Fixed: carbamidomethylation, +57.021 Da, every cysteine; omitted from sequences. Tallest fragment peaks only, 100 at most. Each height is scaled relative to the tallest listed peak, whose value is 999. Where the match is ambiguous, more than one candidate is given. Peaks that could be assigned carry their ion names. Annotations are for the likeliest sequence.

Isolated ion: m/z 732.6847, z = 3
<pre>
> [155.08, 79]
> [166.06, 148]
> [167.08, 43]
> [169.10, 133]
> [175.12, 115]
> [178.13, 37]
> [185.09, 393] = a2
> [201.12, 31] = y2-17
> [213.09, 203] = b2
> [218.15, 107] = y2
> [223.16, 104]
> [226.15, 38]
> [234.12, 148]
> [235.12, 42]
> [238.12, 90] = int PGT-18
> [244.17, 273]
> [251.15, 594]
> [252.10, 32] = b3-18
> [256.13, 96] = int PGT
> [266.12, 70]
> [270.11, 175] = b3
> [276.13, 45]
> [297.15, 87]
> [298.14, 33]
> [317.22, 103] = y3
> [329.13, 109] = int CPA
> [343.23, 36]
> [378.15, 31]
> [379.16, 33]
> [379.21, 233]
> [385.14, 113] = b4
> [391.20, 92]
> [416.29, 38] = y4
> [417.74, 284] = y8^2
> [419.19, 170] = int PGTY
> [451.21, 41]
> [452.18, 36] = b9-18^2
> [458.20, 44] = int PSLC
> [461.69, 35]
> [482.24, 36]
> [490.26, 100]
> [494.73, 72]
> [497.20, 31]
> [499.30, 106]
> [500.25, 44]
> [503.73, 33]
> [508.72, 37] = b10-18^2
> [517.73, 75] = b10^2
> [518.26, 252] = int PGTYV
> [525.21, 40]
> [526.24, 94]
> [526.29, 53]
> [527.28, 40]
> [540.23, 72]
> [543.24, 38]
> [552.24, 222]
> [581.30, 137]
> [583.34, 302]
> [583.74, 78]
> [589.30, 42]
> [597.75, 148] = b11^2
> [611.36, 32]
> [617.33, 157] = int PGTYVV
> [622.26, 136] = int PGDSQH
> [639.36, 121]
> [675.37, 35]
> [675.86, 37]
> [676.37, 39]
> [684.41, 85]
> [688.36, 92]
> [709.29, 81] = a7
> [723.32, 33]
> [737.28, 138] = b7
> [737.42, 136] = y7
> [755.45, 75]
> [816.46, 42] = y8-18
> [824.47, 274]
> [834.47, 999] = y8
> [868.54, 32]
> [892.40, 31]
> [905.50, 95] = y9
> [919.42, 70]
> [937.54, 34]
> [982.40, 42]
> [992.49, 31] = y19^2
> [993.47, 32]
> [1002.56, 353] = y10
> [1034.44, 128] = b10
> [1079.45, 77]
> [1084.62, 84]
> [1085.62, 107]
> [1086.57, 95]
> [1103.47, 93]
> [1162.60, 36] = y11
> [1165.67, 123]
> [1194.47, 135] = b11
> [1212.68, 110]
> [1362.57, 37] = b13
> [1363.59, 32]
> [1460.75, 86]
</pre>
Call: DPGDSQHPSLCPAPGTYVVAK (0.99)
Modified residues: only the fixed ones | Intensity explained: 46% | Backbone bonds with an ion: 12 of 20 | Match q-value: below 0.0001 | Organism: Ruegeria pomeroyi | Neutral mass: 2195.032 Da
Further peaks fit a co-eluting peptide: LSVPAELAGKPVQR, 2+, precursor 732.93. Ions: 175.12 [y1]; 499.30 [y4]; 684.41 [y6]; 755.45 [y7]; 868.54 [y8]; 1165.67 [y11]

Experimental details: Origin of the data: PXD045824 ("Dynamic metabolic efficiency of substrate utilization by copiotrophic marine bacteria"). Species in the dataset: Alteromonas macleodii and Ruegeria pomeroyi DSS-3. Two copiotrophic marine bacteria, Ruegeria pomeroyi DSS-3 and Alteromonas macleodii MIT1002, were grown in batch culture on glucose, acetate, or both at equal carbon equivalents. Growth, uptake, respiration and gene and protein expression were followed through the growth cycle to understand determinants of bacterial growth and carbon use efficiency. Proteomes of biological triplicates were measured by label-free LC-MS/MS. Conditions of this sample: strain: DSS-3; material: cells; medium: acetate. For digestion, trypsin was used. These spectra were measured on Orbitrap Fusion.